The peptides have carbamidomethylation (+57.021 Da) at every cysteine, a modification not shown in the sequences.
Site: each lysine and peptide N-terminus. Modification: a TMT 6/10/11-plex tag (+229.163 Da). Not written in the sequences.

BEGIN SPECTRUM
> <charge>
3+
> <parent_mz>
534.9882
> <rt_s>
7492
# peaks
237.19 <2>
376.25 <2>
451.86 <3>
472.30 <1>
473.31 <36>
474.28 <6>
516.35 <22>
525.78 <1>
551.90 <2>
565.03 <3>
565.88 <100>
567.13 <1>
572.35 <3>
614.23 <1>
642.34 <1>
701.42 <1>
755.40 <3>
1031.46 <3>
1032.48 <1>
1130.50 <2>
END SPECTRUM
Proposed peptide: EPSVLFEVPK
Assignment confidence: confident, 99%
Formula: C70[13C]8H125N13[15N]2O20
Error: -0.4 ppm
Protein match: Synaptotagmin-like protein 4 (SYTL4, Q96C24)
Order not fixed by the main ion series: E1-V4
Identified fragments: [(376.25, "y1"), (473.31, "y2"), (237.19, "y2^2"), (572.35, "y3"), (701.42, "y4"), (642.34, "b4"), (755.40, "b5"), (451.86, "b6^2"), (1031.46, "b7"), (516.35, "b7^2"), (1130.50, "b8"), (565.88, "b8^2"), (474.28, "y2+i"), (1032.48, "b7+i")]

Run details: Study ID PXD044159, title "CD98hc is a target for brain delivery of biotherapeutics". Species sampled: Homo sapiens. Enzyme: trypsin. Fragmentation by CID; spectra measured on Orbitrap Fusion. The fragment scans are low resolution (about ±0.5 m/z).